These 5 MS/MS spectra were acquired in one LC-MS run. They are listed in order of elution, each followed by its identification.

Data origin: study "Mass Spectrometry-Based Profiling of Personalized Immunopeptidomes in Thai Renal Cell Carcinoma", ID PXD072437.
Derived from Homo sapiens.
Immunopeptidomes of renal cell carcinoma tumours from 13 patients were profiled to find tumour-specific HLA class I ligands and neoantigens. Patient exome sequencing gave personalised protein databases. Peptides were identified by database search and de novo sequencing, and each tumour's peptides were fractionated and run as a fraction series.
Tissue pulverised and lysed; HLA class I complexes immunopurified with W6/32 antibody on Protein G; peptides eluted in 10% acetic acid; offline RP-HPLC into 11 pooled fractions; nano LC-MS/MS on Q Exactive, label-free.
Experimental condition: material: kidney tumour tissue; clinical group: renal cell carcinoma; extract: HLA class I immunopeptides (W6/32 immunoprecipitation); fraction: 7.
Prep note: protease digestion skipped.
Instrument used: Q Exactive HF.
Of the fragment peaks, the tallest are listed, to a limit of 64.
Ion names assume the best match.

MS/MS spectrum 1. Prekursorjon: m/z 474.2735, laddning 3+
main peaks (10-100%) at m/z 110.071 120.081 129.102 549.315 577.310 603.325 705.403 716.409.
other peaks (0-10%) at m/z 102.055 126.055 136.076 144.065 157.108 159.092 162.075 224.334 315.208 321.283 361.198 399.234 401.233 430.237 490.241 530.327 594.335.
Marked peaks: 361.198 -> y2, 490.241 -> y3, 603.325 -> y4, 716.409 -> y5, 430.237 -> b4, 577.310 -> b5, 705.403 -> b6, 401.233 -> b7-NH3 2+, 549.315 -> a5, 399.234 -> LER internal, 102.055 -> immonium E, 120.081 -> immonium F, 159.092 -> immonium W
Possible peptides: {"RSVSFKLLERW": "98%"}

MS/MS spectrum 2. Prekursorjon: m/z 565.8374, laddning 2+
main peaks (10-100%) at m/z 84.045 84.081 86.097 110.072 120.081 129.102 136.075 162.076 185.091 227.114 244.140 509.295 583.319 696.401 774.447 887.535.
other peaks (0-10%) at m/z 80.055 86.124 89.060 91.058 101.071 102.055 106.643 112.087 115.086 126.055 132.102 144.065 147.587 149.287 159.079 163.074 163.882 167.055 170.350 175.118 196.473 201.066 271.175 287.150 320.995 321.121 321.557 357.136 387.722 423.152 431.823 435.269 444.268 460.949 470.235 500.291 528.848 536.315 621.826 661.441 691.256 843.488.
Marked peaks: 132.102 -> y1, 435.269 -> y3, 661.441 -> y5, 887.535 -> y7, 444.268 -> y7 2+, 244.140 -> b2, 470.235 -> b4, 583.319 -> b5, 696.401 -> b6, 500.291 -> b8 2+, 271.175 -> y2-NH3, 227.114 -> b2-NH3, 84.045 -> immonium E-H2O, 86.097 -> immonium L/I, 102.055 -> immonium E, 112.087 -> immonium R-NH3, 120.081 -> immonium F
Possible peptides: {"SRPELIFRL": "99%"}

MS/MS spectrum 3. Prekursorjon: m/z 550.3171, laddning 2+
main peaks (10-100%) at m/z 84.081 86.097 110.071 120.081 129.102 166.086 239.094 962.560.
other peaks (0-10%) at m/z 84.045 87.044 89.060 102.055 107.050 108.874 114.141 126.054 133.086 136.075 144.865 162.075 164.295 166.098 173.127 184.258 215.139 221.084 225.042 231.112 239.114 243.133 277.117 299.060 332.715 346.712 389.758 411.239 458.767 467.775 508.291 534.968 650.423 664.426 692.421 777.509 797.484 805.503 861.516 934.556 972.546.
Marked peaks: 166.086 -> y1, 861.516 -> y7, 962.560 -> y8, 239.114 -> b2, 508.291 -> b4, 692.421 -> b6, 346.712 -> b6 2+, 805.503 -> b7, 934.556 -> b8, 467.775 -> b8 2+, 277.117 -> y2-H2O, 458.767 -> b8-H2O 2+, 664.426 -> a6, 777.509 -> a7, 215.139 -> TL internal, 243.133 -> LE internal, 84.045 -> immonium E-H2O, 86.097 -> immonium L/I, 102.055 -> immonium E, 110.071 -> immonium H, 120.081 -> immonium F
Possible peptides: {"HTLRLALEF": "99%"}

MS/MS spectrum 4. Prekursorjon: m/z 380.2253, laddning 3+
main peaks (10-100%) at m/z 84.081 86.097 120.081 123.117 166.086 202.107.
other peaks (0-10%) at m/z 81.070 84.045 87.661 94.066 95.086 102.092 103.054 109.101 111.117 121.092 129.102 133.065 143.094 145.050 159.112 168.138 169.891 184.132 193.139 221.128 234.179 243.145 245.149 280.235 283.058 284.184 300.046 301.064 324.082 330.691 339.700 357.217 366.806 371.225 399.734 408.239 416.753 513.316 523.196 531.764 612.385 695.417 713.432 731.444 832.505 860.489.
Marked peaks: 166.086 -> y1, 513.316 -> b4, 612.385 -> b5, 713.432 -> b6, 357.217 -> b6 2+, 860.489 -> b7, 695.417 -> b6-H2O, 832.505 -> a7, 84.081 -> immonium K-NH3, 86.097 -> immonium L/I, 120.081 -> immonium F
Possible peptides: {"KIRDVTFLF": "90%"}

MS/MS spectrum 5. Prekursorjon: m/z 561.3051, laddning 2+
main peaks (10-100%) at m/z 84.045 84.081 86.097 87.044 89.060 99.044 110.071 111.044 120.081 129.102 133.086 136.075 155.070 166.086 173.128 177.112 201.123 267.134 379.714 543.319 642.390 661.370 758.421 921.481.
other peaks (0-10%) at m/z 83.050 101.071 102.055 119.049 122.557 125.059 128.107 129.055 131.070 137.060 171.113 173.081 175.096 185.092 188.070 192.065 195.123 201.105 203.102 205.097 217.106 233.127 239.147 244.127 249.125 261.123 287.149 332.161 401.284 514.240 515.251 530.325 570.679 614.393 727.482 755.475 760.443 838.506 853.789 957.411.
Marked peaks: 401.284 -> y3, 530.325 -> y4, 661.370 -> y5, 758.421 -> y6, 379.714 -> y6 2+, 921.481 -> y7, 201.123 -> b2, 173.128 -> a2, 233.127 -> YP-CO internal, 261.123 -> YP internal, 514.240 -> PMER internal, 84.045 -> immonium E-H2O, 86.097 -> immonium L/I, 102.055 -> immonium E, 136.075 -> immonium Y
Possible peptides: {"TVYPMERLL": "99%"}